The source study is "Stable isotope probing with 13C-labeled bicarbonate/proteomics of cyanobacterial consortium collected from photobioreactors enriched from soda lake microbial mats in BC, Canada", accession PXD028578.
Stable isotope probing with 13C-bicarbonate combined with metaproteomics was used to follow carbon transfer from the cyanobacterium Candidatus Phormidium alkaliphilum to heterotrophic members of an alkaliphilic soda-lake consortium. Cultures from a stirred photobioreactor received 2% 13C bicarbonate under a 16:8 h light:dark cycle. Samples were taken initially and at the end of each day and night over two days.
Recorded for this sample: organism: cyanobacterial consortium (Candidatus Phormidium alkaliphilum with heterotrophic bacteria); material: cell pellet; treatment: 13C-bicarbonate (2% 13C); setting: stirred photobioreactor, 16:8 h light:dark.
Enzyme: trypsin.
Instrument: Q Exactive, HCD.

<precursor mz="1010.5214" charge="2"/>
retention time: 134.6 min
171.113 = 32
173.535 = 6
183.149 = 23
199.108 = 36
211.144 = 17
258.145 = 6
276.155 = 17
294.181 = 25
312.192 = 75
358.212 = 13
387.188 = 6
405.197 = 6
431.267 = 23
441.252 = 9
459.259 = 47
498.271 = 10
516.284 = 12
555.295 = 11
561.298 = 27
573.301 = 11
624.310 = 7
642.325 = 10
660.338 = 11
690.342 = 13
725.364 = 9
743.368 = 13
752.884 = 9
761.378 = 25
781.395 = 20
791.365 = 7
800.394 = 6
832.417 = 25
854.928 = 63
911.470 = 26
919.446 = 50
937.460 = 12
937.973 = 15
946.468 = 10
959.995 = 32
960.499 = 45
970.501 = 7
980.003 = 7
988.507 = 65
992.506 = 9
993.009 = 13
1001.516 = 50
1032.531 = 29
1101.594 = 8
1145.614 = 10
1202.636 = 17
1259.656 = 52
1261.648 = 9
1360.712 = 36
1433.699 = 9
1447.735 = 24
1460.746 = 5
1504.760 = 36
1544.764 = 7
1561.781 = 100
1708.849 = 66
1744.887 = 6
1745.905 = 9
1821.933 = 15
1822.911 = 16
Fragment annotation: y2 276.155 | y3 405.197 | y4 561.298 | y5 690.342 | y7 832.417 | y8 919.446 | y9 1032.531 | y10 1145.614 | y11 1202.636 | y13 1360.712 | y14 1447.735 | y15 1504.760 | y15^2+ 752.884 | y16 1561.781 | y16^2+ 781.395 | y17 1708.849 | y17^2+ 854.928 | y18 1821.933 | y18^2+ 911.470 | y19^2+ 959.995 | b2 199.108 | b3 312.192 | b4 459.259 | b5 516.284 | b6 573.301 | b7 660.338 | b8 761.378 | b11 988.507 | b12 1101.594 | b14 1259.656 | b18 1744.887 | b19^2+ 937.460 | y2-H2O 258.145 | y3-H2O 387.188 | y16-NH3 1544.764 | b3-H2O 294.181 | b4-H2O 441.252 | b5-H2O 498.271 | b6-H2O 555.295 | b7-H2O 642.325 | b8-H2O 743.368 | b9-H2O 800.394 | b11-H2O 970.501 | a2 171.113 | a4 431.267 | parent-H2O^2+ 1001.516 | PI-CO internal 183.149 | PI internal 211.144 | PIF internal 358.212 | y19^2+ iso1 960.499 | b18 iso1 1745.905
Rank 1: TPIFGGSTGGLLSAAEREEK
Probability: 99%
Modified residues: none; Matched intensity: 91%; Cleavages seen: 19 of 19; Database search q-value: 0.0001; Precursor neutral mass: 2019.028 Da